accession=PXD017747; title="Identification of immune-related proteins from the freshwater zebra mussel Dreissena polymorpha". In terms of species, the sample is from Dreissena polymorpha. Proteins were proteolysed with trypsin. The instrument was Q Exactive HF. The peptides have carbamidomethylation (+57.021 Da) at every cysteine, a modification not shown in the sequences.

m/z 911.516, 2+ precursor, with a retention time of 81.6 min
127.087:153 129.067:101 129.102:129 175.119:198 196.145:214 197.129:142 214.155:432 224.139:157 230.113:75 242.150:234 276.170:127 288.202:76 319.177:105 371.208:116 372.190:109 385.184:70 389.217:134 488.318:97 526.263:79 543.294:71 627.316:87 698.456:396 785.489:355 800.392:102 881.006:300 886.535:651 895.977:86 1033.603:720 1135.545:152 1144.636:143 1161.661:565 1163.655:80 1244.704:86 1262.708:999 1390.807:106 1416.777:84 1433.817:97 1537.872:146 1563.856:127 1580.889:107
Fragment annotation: 175.119 y1+ +R; 288.202 y2+ +I; 488.318 y4+ +SL; 698.456 y6+ +PL; 785.489 y7+ +S; 886.535 y8+ +T; 1033.603 y9+ +F; 1161.661 y10+ +Q; 1262.708 y11+ +T; 1433.817 y12+ +K(carb); 1580.889 y13+ +F; 242.150 b2+ +QI; 389.217 b3+ +F; 1144.636 y10-NH3+; 1244.704 y11-H2O+; 1416.777 y12-NH3+; 1563.856 y13-NH3+; 224.139 b2-H2O+; 371.208 b3-H2O+; 372.190 b3-NH3+; 543.294 b4-NH3+; 214.155 a2+; 230.113 TQ internal; 319.177 FK(carb) internal
Putative IDs:
1. QIFK(carb)TQFTSPLSLIR | probable, 90%
PTMs: carbamylation on K4
Molecular formula: C84H136N22O23
Theoretical neutral mass: 1821.0149 Da
Intensity explained: 75%
Bonds covered: 11 of 14
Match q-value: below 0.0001
Organism: Dreissena polymorpha
Measured neutral mass: 1821.017 Da
Residues whose order the peaks leave open: Q1-I2, P10-L11, S12-L13